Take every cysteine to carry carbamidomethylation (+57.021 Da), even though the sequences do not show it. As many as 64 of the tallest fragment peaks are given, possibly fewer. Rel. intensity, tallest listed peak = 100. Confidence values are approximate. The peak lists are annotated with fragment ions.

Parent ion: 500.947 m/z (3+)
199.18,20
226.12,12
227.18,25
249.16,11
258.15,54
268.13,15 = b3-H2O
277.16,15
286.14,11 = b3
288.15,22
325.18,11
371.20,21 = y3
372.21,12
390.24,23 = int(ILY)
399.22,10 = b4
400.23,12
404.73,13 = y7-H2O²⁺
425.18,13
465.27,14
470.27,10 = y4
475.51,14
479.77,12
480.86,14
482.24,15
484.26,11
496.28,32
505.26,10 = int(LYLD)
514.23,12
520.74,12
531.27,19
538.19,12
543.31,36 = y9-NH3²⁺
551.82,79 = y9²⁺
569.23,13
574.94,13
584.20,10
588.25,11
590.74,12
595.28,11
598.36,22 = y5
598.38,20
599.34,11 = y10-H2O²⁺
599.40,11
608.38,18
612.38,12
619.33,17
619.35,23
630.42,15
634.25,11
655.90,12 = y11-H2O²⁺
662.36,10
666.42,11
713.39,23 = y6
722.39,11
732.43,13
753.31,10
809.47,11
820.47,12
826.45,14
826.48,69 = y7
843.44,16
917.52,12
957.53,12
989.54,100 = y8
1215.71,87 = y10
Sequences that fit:
#1 [Formyl]-GSLILYLDKVSHK	50%
#2 GS[Formyl]LILYLDKVSHK	25%
#3 anything else	25%
Precursor neutral mass: 1499.819 Da

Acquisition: Cleavage enzyme: trypsin. The peptides were measured on timsTOF Pro.